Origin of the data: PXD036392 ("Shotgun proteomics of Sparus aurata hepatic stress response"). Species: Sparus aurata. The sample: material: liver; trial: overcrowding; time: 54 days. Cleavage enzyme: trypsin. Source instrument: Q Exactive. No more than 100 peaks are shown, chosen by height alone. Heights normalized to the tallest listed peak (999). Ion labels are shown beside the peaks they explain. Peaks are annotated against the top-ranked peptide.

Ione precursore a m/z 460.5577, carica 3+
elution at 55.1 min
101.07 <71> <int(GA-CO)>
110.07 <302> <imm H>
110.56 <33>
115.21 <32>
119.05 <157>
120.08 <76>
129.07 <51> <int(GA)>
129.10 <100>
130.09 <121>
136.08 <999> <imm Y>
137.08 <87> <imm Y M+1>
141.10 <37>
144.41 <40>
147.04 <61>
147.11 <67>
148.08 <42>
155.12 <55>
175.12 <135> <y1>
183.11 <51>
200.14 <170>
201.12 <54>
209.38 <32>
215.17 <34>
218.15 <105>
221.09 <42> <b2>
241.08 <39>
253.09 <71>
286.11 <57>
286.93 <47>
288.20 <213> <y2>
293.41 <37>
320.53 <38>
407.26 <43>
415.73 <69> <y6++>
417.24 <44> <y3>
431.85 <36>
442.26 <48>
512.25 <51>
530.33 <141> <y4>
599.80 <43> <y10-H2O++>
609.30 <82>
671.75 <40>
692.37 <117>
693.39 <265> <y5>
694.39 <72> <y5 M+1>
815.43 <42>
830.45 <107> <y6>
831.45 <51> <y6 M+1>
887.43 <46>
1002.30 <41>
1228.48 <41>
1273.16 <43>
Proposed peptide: YGAEEHYLEIR - almost certain, 99%
Explained intensity: 55%
Bonds covered: 7 of 10
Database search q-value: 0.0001
Measured neutral mass: 1378.651 Da
Order not shown by the fragments: Y1-G2, A3-E5